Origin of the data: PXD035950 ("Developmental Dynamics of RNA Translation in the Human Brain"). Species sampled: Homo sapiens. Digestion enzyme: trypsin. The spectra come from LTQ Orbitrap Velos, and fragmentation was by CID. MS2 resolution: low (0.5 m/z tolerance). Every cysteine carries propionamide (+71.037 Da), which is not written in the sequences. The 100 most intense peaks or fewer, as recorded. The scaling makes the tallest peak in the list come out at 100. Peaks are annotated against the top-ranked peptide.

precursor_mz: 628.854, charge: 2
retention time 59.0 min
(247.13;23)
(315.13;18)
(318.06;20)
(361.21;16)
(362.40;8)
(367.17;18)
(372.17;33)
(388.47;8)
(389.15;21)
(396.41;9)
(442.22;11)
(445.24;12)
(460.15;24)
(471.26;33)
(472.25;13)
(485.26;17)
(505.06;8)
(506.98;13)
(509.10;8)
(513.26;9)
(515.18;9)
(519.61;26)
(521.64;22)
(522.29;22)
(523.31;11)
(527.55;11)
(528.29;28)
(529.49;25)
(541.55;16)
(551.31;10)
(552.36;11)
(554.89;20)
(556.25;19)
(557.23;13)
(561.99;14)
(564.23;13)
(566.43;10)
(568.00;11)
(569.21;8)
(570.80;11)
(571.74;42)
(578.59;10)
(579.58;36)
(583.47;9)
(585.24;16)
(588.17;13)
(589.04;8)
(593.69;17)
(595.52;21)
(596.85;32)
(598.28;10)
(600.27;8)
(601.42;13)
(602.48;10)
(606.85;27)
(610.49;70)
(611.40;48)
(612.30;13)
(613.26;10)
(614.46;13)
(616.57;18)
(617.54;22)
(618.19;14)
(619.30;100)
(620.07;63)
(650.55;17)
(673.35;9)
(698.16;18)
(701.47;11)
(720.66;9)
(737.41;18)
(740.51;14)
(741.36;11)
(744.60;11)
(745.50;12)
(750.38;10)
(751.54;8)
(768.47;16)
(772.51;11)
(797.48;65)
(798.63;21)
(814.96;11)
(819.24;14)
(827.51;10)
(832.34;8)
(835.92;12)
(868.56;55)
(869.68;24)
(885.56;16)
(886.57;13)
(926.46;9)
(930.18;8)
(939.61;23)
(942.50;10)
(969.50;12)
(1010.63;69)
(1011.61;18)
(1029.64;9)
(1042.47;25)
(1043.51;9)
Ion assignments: b2 = 247.13 | y3 = 315.13 | b3 = 318.06 | a4 = 361.21 | y4 = 372.17 | b4 = 389.15 | b5-H2O = 442.22 | b5 = 460.15 | y5 = 485.26 | y6 = 556.25 | y13 2+ = 579.58 | b8 = 701.47 | y8 = 740.51 | y9 = 797.48 | y9 isotope = 798.63 | y10 = 868.56 | y10 isotope = 869.68 | b10 = 885.56 | y11 = 939.61 | b11 = 942.50 | y12 = 1010.63 | y12 isotope = 1011.61
Shortlist: {"VM(+15.99)AAAGIAAIGPAK": "very high"}
Modifications: oxidation on M2
Chemical formula: C55H97N15O16S
Theoretical neutral mass: 1255.6958 Da
Neutral mass: 1255.693 Da
Order not shown by the fragments: I7-A8, P12-K14